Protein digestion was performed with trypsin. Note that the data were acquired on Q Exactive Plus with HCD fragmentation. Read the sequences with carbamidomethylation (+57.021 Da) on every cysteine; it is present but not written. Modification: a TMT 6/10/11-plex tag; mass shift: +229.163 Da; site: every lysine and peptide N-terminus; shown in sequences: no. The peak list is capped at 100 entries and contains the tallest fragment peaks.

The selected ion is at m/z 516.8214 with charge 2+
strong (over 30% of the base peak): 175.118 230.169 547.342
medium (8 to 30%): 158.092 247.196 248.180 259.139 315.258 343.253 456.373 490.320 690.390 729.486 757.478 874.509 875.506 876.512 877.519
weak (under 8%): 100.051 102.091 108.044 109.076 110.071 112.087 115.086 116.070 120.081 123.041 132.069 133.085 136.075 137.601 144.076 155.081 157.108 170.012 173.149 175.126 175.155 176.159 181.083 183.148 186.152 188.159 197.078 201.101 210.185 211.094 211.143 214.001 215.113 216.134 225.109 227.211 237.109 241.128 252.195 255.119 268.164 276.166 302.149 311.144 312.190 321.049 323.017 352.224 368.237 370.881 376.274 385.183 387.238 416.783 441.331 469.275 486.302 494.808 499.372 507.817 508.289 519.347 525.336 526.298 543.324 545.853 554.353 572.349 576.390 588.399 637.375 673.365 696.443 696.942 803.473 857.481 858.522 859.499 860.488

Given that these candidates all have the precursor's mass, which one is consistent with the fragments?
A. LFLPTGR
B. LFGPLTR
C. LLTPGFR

LFGPLTR, candidate B.

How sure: 0.98
Interpreted peaks:
112.087 immonium R-NH3
120.081 immonium F
157.108 y(1)-H2O
158.092 y(1)-NH3
175.118 y(1)
230.169 intact tag
259.139 y(2)-NH3
268.164 internal GPL
276.166 y(2)
302.149 internal FGP
312.190 internal PLT
315.258 a(1)
343.253 b(1)
469.275 y(4)-NH3
486.302 y(4)
490.320 b(2)
507.817 p-H2O++
519.347 a(3)
526.298 y(5)-NH3
543.324 y(5)
547.342 b(3)
673.365 y(6)-NH3
690.390 y(6)
729.486 a(5)
757.478 b(5)
858.522 b(6)